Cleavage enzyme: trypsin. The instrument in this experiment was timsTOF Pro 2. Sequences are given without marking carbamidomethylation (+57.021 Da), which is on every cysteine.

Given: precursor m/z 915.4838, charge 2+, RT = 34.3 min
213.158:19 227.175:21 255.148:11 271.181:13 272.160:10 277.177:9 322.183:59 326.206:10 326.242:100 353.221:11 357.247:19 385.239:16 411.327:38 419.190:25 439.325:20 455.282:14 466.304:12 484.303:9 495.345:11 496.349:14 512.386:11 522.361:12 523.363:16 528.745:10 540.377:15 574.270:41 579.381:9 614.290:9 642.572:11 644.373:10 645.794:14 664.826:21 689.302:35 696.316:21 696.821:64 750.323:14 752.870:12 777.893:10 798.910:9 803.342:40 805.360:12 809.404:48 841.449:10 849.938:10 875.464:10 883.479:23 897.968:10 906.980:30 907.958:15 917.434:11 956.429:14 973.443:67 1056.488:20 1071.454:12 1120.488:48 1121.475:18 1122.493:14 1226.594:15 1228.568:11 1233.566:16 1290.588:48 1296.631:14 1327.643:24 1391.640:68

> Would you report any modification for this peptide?
Yes, the peptide is modified: oxidation on M8.

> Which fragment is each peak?
213.158 b2; 227.175 internal LL; 272.160 internal LTG; 322.183 y2; 326.242 b3; 439.325 b4; 522.361 b5-H2O; 540.377 b5; 574.270 y4; 579.381 b6-H2O; 645.794 y11²⁺; 689.302 y5; 696.316 y12²⁺; 752.870 y13²⁺; 803.342 y6; 809.404 y14²⁺; 849.938 y15-H2O²⁺; 883.479 precursor-CH4SO²⁺; 906.980 precursor-NH3²⁺; 956.429 y8-NH3; 973.443 y8; 1056.488 y9-CH4SO; 1120.488 y9; 1226.594 y11-CH4SO; 1233.566 y10; 1290.588 y11; 1391.640 y12

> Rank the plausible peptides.
IVLLTGLM[Oxidation]GINDHDFR
Probability: 99%
Not ruled out: -

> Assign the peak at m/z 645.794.
m/z 645.794: y11²⁺, the last 11 residues (GLMGINDHDFR), charge 2+.

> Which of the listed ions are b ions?
b2, b3, b4 and b5.